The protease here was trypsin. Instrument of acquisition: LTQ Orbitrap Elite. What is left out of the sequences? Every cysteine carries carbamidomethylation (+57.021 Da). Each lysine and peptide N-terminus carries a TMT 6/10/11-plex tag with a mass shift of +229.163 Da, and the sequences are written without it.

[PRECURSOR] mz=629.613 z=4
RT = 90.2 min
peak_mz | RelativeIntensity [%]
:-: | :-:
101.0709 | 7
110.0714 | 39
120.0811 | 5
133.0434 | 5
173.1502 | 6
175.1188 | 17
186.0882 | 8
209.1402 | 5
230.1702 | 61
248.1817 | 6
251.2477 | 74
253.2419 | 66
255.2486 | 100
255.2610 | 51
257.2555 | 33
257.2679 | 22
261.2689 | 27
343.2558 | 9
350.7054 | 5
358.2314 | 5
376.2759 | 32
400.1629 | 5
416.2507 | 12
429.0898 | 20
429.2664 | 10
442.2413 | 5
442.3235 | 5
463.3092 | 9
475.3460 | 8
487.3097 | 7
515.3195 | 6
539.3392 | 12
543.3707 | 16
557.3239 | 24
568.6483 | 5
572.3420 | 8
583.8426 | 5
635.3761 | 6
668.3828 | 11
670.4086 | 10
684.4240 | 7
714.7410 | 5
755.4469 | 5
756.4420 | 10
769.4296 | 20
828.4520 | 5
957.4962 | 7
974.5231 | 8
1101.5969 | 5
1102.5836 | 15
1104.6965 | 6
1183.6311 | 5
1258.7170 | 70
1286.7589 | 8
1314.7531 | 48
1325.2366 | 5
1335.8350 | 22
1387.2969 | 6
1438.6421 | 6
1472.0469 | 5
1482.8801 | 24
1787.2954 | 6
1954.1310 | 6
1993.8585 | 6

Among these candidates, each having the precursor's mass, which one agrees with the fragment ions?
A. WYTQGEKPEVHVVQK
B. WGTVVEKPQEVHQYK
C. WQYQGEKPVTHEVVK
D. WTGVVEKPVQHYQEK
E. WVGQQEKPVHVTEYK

Best fit: E

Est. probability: 99%
Annotation: 101.0709: immonium Q, 110.0714: immonium H, 230.1702: cleaved tag, 376.2759: y1, 416.2507: b1, 515.3195: b2, 539.3392: y2, 572.3420: b3, 668.3828: y3, 769.4296: y4, 828.4520: b5, 957.4962: b6, 1286.7589: a7, 1314.7531: b7